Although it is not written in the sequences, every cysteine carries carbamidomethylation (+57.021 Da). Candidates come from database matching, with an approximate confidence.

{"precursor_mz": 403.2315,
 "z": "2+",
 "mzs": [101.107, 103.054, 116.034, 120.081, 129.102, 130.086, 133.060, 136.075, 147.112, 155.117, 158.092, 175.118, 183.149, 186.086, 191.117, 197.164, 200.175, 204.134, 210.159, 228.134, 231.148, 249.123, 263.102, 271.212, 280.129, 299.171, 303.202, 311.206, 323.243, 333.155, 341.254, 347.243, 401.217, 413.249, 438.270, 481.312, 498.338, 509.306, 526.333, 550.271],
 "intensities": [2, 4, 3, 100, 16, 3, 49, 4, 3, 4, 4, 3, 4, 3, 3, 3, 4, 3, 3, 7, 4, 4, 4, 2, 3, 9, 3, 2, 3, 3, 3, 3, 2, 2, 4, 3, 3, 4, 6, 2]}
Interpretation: KVINAFN - more likely than not
Observed mass: 804.448 Da
Interpreted peaks:
101.107: a1
116.034: y1-NH3
120.081: imm F
133.060: y1
158.092: int(NA-CO)
186.086: int(NA)
200.175: a2
210.159: b2-H2O
228.134: int(IN)
263.102: y2-NH3
280.129: y2
299.171: int(INA)
323.243: b3-H2O
333.155: y3-H2O
341.254: b3
438.270: b4-NH3
498.338: a5
509.306: b5-NH3
526.333: b5

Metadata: The analysed material came from Rattus norvegicus. Proteins were digested with trypsin.